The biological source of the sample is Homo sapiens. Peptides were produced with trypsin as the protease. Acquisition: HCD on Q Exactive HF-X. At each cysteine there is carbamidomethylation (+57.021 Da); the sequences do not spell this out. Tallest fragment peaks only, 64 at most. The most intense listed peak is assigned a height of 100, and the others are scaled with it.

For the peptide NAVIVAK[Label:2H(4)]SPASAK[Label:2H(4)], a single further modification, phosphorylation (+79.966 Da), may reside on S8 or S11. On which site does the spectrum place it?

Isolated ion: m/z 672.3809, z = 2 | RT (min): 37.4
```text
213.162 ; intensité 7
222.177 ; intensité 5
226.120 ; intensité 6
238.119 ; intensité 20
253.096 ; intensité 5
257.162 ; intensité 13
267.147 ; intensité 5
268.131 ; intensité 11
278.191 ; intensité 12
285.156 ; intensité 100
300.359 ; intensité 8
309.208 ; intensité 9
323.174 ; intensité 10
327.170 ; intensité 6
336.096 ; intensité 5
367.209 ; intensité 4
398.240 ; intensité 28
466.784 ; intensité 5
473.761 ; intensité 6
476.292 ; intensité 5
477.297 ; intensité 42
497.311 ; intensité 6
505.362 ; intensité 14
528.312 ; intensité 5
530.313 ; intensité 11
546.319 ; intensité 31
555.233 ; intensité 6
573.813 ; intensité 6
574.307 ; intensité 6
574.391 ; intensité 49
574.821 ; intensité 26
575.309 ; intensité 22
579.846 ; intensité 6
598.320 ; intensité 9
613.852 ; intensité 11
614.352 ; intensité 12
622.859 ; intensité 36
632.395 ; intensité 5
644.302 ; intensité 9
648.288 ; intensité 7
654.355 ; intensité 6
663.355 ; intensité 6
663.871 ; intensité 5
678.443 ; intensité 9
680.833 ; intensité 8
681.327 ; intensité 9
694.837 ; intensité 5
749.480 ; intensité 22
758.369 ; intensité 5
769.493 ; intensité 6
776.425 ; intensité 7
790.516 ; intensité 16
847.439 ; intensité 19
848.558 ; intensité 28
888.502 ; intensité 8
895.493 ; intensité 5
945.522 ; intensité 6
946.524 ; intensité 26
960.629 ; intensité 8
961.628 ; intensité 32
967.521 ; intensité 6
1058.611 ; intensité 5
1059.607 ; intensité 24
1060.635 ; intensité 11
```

Judged by y3+ at 309.208 and y5+ at 477.297, the fit is to S8 and not to S11. The answer is S8, corresponding to NAVIVAK[Label:2H(4)]S[Phospho]PASAK[Label:2H(4)].

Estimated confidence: firm, 99%
Interpreted peaks: 213.162 int VI, 222.177 y2+, 257.162 a3+, 267.147 b3-H2O+, 268.131 b3-NH3+, 285.156 b3+, 309.208 y3+, 327.170 int PASA, 336.096 int S[Phospho]PA, 398.240 b4+, 473.761 y9++, 477.297 y5+, 497.311 b5+, 530.313 y10++, 546.319 y6-H3PO4+, 579.846 y11++, 644.302 y6+, 663.871 precursor-NH3++, 678.443 y7-H3PO4+, 749.480 y8-H3PO4+, 769.493 b8-H3PO4+, 776.425 y7+, 847.439 y8+, 848.558 y9-H3PO4+, 946.524 y9+, 961.628 y10-H3PO4+, 1059.607 y10+